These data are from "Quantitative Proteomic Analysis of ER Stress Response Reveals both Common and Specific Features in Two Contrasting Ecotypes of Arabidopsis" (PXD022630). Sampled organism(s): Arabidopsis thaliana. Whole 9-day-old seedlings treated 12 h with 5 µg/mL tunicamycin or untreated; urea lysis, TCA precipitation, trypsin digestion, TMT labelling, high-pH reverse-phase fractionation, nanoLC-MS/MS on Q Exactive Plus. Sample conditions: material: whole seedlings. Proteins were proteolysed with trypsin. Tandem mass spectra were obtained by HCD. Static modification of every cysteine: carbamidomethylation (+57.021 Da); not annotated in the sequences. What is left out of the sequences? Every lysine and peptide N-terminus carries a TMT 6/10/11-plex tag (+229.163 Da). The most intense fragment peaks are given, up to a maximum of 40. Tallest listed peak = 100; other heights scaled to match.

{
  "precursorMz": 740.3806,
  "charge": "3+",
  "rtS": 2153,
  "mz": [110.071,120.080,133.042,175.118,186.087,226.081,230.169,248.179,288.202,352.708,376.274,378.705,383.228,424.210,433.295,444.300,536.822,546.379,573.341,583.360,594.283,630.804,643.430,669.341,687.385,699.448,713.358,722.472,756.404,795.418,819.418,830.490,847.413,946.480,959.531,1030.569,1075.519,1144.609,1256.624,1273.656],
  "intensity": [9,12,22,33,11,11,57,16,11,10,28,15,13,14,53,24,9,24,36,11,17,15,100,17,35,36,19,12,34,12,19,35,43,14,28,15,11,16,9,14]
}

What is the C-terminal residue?
Arginine, written R.

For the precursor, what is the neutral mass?
Multiplying (m/z − 1.00728) by 3 gives a neutral mass of 2218.120 Da.

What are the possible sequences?
  TIENCVENAEMGQLLIR (99%)

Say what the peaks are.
[(133.042, "imm C(cam)"), (175.118, "y(1)"), (230.169, "tag ion"), (288.202, "y(2)"), (444.300, "b(2)"), (573.341, "b(3)"), (687.385, "b(4)"), (699.448, "y(6)"), (819.418, "a(5)"), (830.490, "y(7)"), (847.413, "b(5)"), (946.480, "b(6)"), (959.531, "y(8)"), (1030.569, "y(9)"), (1075.519, "b(7)"), (1144.609, "y(10)"), (1256.624, "y(11)-NH3"), (1273.656, "y(11)")]

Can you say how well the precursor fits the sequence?
Using the theoretical m/z of 740.3836, one obtains an error of -4.0 ppm.

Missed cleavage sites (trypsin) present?
No site was missed.